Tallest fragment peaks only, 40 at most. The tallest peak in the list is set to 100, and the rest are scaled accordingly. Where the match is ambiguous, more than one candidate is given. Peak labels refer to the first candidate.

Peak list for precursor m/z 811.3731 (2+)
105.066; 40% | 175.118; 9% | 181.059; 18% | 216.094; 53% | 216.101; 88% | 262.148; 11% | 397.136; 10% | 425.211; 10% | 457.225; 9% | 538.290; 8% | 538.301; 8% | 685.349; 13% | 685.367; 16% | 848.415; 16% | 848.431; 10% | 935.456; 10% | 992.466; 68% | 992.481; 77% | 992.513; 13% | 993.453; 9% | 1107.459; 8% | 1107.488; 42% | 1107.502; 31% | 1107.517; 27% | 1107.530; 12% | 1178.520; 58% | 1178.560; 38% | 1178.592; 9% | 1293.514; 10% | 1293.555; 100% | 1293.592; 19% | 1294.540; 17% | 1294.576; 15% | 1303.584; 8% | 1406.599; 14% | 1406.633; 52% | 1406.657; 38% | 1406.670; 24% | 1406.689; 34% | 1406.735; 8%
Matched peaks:
175.118 → y1+
262.148 → y2+
425.211 → y3+
538.301 → y4+
685.367 → y5+
848.431 → y6+
935.456 → y7+
992.481 → y8+
1107.517 → y9+
1178.560 → y10+
1293.592 → y11+
1406.657 → y12+
216.101 → b2+
Top hit: SQLDADGSYFLYSR
Probability correct: 99%
Error: -6.4 ppm; Share of listed intensity explained: 34%; Bonds covered: 12 of 13; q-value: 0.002; Measured neutral mass: 1620.732 Da; Cleavage: one end was not made by the enzyme; Residues the ladder does not order: S1-Q2

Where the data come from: Peptides were generated by digestion with trypsin. Acquired on TripleTOF 6600.